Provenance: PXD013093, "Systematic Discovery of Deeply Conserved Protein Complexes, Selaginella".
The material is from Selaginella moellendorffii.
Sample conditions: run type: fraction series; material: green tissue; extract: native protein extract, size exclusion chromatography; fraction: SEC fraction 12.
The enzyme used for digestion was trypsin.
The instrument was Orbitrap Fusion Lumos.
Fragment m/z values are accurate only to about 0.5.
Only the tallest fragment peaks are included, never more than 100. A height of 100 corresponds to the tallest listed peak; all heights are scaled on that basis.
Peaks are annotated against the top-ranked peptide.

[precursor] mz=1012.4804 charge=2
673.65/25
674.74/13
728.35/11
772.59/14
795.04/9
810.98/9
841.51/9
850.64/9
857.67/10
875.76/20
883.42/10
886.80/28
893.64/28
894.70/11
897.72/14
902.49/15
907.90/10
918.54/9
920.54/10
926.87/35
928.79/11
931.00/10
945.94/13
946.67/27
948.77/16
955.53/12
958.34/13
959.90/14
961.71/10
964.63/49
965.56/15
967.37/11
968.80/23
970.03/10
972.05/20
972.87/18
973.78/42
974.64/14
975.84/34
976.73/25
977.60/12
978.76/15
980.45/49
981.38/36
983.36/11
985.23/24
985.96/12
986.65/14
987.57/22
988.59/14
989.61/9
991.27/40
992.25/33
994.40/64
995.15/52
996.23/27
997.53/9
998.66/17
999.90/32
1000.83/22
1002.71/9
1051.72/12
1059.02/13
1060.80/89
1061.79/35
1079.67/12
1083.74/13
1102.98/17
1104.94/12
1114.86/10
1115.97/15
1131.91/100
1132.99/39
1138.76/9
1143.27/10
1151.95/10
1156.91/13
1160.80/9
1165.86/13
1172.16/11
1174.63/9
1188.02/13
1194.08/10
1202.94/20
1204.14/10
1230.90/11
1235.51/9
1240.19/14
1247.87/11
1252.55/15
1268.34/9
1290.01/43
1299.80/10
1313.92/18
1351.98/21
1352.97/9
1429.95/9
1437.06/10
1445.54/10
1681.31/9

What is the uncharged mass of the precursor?
It comes to 2022.946 Da, via (m/z − 1.00728) × 2.

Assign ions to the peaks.
673.65,y6
772.59,y7
886.80,y8
973.78,y9
1060.80,y10
1131.91,y11
1202.94,y12
1290.01,y13
1437.06,y14
897.72,y17^2+
893.64,b8
964.63,b9
1051.72,b10
1114.86,y11-NH3
674.74,y6 iso1
894.70,b8 iso1
965.56,b9 iso1
974.64,y9 iso1
1061.79,y10 iso1
1132.99,y11 iso1
1204.14,y12 iso1

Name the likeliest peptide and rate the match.
#1 DDIDEM(+15.99)SAASSNVLTQALK | confident

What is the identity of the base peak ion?
The m/z 1131.91 peak is y11, meaning the last 11 residues (ASSNVLTQALK), charge 1+.

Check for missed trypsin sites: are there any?
Missed sites: 0.

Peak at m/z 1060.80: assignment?
Assignment for m/z 1060.80: y10, i.e. the last 10 residues (SSNVLTQALK), charge 1+.

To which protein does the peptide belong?
Sucrose-phosphate synthase (Sps2, D8RMM3), residues 543 to 561.